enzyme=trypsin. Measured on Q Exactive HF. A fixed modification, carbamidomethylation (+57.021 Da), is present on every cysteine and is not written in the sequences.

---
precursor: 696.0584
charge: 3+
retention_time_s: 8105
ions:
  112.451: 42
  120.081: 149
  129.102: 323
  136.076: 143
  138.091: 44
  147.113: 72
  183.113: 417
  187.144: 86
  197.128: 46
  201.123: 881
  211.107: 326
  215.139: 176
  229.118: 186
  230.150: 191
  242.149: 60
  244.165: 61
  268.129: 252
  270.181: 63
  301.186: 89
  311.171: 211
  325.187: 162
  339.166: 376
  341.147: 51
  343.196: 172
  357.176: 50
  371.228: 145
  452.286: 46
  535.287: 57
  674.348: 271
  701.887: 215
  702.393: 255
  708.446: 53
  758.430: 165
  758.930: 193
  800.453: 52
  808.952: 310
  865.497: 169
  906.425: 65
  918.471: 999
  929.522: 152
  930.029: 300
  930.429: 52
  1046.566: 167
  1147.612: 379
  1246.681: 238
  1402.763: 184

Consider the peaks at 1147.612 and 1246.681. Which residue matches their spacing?
A difference of 99.069 is observed; it matches valine (V), residue mass 99.068.

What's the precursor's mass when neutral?
Taking the proton mass 1.00728 off the m/z and then multiplying by 3 gives 2085.153 Da.

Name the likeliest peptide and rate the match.
  EVGALTIGVVTKPFPFEGPK | very high

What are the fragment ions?
120.081 -> imm(F), 129.102 -> y1-H2O, 147.113 -> y1, 187.144 -> internal LT-CO, 197.128 -> internal LT-H2O, 201.123 -> a2, 211.107 -> b2-H2O, 215.139 -> internal LT, 229.118 -> b2, 230.150 -> internal TK, 242.149 -> internal GAL, 244.165 -> y2, 268.129 -> b3-H2O, 270.181 -> internal IGV, 301.186 -> y3, 339.166 -> b4-H2O, 343.196 -> internal GALT, 357.176 -> b4, 371.228 -> internal TIGV, 674.348 -> y6, 701.887 -> y13^2, 702.393 -> y13^2 iso1, 758.430 -> y14^2, 758.930 -> y14^2 iso1, 808.952 -> y15^2, 865.497 -> y16^2, 918.471 -> y8, 929.522 -> y18^2, 930.029 -> y18^2 iso1, 1046.566 -> y9, 1147.612 -> y10, 1246.681 -> y11, 1402.763 -> y13

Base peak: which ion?
It is y8 at m/z 918.471: the last 8 residues (PFPFEGPK), charge 1+.

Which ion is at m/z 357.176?
m/z 357.176 is due to b4, that is, the first 4 residues (EVGA), charge 1+.

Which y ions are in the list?
y1, y2, y3, y6, y8, y9, y10, y11, y13, y14, y15, y16 and y18.